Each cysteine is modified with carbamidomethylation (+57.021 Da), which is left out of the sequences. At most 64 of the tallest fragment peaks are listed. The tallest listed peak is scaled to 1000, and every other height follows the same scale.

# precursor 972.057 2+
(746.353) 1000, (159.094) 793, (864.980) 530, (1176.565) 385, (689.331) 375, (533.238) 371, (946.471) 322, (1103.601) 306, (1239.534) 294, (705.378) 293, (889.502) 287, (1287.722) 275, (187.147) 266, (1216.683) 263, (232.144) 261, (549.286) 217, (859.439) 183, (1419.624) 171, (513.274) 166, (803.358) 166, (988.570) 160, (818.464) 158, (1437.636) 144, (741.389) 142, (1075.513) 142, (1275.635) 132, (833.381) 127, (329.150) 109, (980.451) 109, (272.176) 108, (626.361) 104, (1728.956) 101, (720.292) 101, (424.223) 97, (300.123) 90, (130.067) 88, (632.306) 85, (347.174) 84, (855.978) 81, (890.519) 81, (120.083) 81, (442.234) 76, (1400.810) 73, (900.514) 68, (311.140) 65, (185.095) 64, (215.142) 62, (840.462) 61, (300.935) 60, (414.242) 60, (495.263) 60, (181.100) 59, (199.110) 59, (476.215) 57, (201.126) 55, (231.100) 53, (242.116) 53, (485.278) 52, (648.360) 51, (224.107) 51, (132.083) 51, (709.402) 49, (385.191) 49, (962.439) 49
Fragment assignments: 272.176 y2, 549.286 y5, 648.360 y6, 705.378 y7, 818.464 y8, 889.502 y9, 988.570 y10, 1103.601 y11, 1216.683 y12, 1287.722 y13, 1400.810 y14, 1728.956 y18, 864.980 y18^2, 215.142 b2, 855.978 y18-H2O^2, 709.402 b8-H2O, 187.147 a2, 224.107 PSG-H2O internal, 242.116 PSG internal, 329.150 PSGS internal, 442.234 PSGSL internal, 513.274 PSGSLA internal
Interpretation: TIPSGSLALDVALGVGGYPR
Probability correct: 90%
Intensity explained: 35% | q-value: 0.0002 | Taxon: Brochothrix thermosphacta | Neutral mass: 1942.099 Da | Stretches of unproven order: T1-I2, P3-S6, G16-Y18, P19-R20

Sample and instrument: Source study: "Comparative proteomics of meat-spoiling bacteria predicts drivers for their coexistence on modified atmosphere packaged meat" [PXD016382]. Sample conditions: material: bacterial cells; medium: meat simulation medium; time: exponential growth phase. The sample was digested using trypsin. Tandem mass spectra were obtained on Q Exactive HF-X by means of HCD fragmentation.